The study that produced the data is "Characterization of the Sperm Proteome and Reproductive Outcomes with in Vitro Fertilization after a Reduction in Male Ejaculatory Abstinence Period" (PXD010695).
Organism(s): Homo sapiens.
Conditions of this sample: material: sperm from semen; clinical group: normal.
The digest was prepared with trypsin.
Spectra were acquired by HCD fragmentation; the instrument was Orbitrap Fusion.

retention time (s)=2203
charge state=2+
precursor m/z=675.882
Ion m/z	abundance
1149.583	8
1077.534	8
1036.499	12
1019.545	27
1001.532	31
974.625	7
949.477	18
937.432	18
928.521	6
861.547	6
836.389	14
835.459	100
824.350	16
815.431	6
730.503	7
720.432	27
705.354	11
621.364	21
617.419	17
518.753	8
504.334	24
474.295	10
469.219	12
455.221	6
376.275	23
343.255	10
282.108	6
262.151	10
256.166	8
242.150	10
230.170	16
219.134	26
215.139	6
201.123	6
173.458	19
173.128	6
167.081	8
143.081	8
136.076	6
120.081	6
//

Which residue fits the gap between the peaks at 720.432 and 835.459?
The difference is 115.027, which corresponds to aspartate (D), residue mass 115.027.

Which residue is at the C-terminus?
Valine, written V.

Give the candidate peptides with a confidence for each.
(tmt)-IMFVDPSLTV
Reliability: 0.99

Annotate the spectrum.
m/z 120.081: F immonium
m/z 201.123: y2-H2O
m/z 215.139: int LT
m/z 219.134: y2
m/z 230.170: intact tag
m/z 343.255: b1
m/z 474.295: b2
m/z 621.364: b3
m/z 720.432: b4
m/z 835.459: b5
m/z 1001.532: b7-H2O
m/z 1019.545: b7